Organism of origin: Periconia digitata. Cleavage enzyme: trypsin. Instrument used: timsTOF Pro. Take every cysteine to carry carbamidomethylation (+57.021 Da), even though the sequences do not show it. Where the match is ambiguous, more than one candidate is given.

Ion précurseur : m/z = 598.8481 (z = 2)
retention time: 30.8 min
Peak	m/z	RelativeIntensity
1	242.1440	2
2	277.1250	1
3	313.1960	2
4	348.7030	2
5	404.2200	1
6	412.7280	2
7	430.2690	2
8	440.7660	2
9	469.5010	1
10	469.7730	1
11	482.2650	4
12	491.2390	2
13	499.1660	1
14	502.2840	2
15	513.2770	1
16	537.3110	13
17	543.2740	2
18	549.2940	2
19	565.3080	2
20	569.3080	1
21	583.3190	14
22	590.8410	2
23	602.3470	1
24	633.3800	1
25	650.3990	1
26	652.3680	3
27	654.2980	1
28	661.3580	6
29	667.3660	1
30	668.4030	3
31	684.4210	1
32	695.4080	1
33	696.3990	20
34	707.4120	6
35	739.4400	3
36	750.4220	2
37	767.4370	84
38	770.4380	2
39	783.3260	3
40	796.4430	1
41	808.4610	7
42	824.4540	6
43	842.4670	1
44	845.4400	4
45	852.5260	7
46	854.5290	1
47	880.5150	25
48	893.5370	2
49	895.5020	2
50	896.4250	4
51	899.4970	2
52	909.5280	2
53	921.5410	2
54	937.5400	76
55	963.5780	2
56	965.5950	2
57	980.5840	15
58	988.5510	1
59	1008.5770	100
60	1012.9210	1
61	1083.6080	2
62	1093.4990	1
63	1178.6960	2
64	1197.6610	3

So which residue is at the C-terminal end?
A (alanine).

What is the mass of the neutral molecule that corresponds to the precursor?
1195.682 Da, obtained as 2 × (m/z − 1.00728).

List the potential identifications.
#1 RPLDTIAIGAVA (0.99)

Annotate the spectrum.
348.7030 = b6(2+) | 430.2690 = y5 | 440.7660 = b8(2+) | 482.2650 = b4 | 565.3080 = b5-18 | 583.3190 = b5 | 668.4030 = a6 | 696.3990 = b6 | 739.4400 = a7 | 750.4220 = b7-17 | 767.4370 = b7 | 852.5260 = a8 | 880.5150 = b8 | 937.5400 = b9 | 980.5840 = a10 | 1008.5770 = b10